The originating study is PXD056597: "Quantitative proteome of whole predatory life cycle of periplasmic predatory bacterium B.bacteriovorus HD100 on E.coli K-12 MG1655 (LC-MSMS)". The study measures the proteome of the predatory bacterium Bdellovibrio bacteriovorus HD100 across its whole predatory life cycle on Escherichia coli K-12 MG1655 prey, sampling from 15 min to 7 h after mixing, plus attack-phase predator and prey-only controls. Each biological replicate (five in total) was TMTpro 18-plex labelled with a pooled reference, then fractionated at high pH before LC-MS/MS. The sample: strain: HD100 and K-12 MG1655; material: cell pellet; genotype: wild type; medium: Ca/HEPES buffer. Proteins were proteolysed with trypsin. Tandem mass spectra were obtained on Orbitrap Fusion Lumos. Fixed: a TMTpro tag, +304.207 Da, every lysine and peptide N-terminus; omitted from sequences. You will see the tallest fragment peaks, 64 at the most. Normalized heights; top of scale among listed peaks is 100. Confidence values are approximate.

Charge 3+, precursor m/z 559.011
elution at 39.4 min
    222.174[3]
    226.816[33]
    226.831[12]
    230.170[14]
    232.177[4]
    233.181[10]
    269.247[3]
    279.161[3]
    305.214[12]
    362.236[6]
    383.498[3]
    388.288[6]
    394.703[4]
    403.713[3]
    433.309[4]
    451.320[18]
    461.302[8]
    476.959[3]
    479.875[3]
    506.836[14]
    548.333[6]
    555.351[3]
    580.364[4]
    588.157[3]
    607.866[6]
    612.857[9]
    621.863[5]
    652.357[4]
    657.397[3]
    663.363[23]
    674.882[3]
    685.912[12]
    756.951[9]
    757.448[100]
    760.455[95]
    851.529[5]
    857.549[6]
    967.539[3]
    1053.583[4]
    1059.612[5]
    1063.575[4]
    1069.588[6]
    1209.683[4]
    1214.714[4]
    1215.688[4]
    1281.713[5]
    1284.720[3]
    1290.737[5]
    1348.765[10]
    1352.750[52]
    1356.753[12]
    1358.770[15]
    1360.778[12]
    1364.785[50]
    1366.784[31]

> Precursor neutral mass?
1674.011 Da [(m/z − 1.00728) × 3].

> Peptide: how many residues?
Residue count: 7.

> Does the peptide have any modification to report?
No modifications to list.

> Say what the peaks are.
cleaved tag 305.214 | b(1) 362.236 | a(2) 433.309 | y(1) 451.320 | b(2) 461.302 | y(3)(2+) 506.836 | b(3) 548.333 | y(2) 580.364 | y(5)(2+) 607.866 | b(6)(2+) 612.857 | y(6)(2+) 657.397 | b(4) 663.363 | y(5) 1214.714

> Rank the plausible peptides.
GVSDKEK
Posterior probability: 0.99